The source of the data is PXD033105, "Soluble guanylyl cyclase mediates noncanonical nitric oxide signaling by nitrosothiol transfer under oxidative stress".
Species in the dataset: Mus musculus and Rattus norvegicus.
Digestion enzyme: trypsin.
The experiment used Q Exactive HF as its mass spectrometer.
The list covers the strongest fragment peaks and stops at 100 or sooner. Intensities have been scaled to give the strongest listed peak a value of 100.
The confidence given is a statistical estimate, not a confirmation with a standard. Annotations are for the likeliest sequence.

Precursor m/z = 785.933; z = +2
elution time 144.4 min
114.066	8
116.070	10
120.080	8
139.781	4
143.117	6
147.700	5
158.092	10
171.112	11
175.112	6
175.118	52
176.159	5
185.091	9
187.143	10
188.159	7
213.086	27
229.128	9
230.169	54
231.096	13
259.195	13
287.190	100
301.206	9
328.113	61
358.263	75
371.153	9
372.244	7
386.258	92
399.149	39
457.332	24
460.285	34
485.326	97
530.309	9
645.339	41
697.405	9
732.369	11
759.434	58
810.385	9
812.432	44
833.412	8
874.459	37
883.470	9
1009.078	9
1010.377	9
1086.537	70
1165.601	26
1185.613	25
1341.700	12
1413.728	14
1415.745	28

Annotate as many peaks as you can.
{"175.118": "y1 +R", "460.285": "y4 +TLA", "759.434": "y7 +AVE", "874.459": "y8 +D", "1086.537": "y10 +PD", "1185.613": "y11 +V", "287.190": "b1 +(tmt)-G", "386.258": "b2 +V", "485.326": "b3 +V", "697.405": "b5 +PD", "812.432": "b6 +D", "883.470": "b7 +A", "158.092": "y1-NH3", "229.128": "y2-NH3", "259.195": "a1", "358.263": "a2", "457.332": "a3", "143.117": "int AV-CO", "171.112": "int AV", "185.091": "int PD-CO", "213.086": "int PD", "231.096": "int ET", "328.113": "int PDD", "399.149": "int PDDA", "230.169": "whole tag"}

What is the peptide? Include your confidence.
(tmt)-GVVPDDAVETLAR [99%]

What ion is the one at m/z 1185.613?
For m/z 1185.613, the assignment is y11: the last 11 residues (VPDDAVETLAR), charge 1+.